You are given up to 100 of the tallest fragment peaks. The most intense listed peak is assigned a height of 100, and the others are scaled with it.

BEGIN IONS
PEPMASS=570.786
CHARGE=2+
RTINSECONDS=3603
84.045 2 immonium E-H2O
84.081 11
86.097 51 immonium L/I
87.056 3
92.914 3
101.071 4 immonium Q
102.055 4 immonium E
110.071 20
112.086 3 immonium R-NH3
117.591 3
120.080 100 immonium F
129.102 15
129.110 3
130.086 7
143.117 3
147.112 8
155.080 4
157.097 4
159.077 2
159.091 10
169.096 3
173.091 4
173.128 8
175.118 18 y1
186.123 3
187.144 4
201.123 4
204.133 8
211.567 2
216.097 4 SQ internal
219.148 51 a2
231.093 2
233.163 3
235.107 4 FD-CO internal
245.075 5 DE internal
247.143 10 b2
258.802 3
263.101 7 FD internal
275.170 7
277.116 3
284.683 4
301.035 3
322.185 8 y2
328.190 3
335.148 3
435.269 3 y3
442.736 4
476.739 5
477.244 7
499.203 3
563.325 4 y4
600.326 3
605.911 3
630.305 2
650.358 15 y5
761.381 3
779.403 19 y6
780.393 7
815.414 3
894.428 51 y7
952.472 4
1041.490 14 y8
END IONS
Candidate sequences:
* VFDESQIFR - 0.99
Calculated monoisotopic mass: 1139.5611 Da | Share of listed intensity explained: 65% | Backbone bonds with an ion: 8 of 8 | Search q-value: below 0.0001 | From protein: Glucose-6-phosphate 1-dehydrogenase (zwf1, A0A0K2GB65) | Protein's organism: Nitrospira moscoviensis | Precursor neutral mass: 1139.557 Da | Stretches of unproven order: none

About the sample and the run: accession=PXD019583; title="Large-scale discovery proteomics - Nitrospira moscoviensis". The sample is from Nitrospira moscoviensis. Experimental condition: run type: fraction series; strain: M-1; genome: NZ_CP011801.1; material: cells; medium: NOB mineral salts medium with nitrite; setting: membrane bioreactor, steady state; extract: soluble protein fraction, high pH reversed-phase fractionated; fraction: high pH fraction 8. The proteins were cleaved with trypsin. Tandem mass spectra were obtained on Q Exactive.